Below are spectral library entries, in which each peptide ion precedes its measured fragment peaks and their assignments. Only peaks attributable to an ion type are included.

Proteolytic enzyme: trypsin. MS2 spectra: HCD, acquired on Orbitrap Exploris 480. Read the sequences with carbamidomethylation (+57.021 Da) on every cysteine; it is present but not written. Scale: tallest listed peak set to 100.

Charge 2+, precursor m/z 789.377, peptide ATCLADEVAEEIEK
102.055 15 imm. E,
129.103 62 y1-H2O,
133.043 38 imm. C(cam),
145.098 9 a2,
147.113 13 y1,
173.092 9 b2,
246.128 23 int(CL-CO),
274.123 15 int(CL),
276.158 10 y2,
315.113 44 b3-H2O,
333.124 32 b3,
345.158 12 int(CLA),
389.241 9 y3,
446.207 14 b4,
518.286 13 y4,
647.325 17 y5,
703.335 12 y12++,
718.364 36 y6,
817.432 26 y7,
946.472 24 y8,
1061.502 65 y9,
1132.539 100 y10,
1245.626 39 y11,
1405.652 11 y12
Probability: 99%

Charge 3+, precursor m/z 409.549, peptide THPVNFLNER
102.055 6 imm. E,
110.071 6 imm. H,
112.087 2 imm. R-NH3,
120.081 84 imm. F,
158.092 2 y1-NH3,
169.134 6 int(PV-CO),
175.119 23 y1,
197.128 5 int(PV),
211.118 2 a2,
216.099 2 int(NE-CO),
239.114 27 b2,
244.093 3 int(NE),
266.149 2 y4++,
275.142 3 b5++,
304.162 9 y2,
311.172 18 int(PVN),
336.165 2 b3,
340.164 2 b6-NH3++,
400.195 2 y3-H2O,
401.180 19 y3-NH3,
407.243 3 a4,
418.205 100 y3,
435.236 12 b4,
458.240 8 int(PVNF),
514.261 2 y4-NH3,
521.282 4 a5,
531.289 35 y4,
549.278 36 b5,
668.352 7 a6,
678.352 14 y5,
696.347 30 b6,
792.400 3 y6
Probability: 99%

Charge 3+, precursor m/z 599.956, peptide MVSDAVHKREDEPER
102.055 8 imm. E,
104.053 14 imm. M,
110.071 4 imm. H,
175.119 5 y1,
203.121 54 a2,
217.082 1 int(ED-CO),
227.069 2 int(ED-H2O),
231.116 13 b2,
245.077 4 int(ED),
401.216 3 y3,
494.248 2 y12+++,
523.254 9 y13+++,
529.765 2 y8++,
530.259 7 y4,
556.276 6 y14+++,
593.951 4 precursor-H2O+++,
598.297 6 y9++,
634.807 2 b11++,
647.833 4 y10++,
683.348 17 y11++,
740.862 10 y12++,
775.372 2 y13-H2O++,
775.869 5 y13-NH3++,
784.378 100 y13++,
824.906 2 y14-H2O++,
825.406 2 y14-NH3++,
833.913 24 y14++
Probability: 99%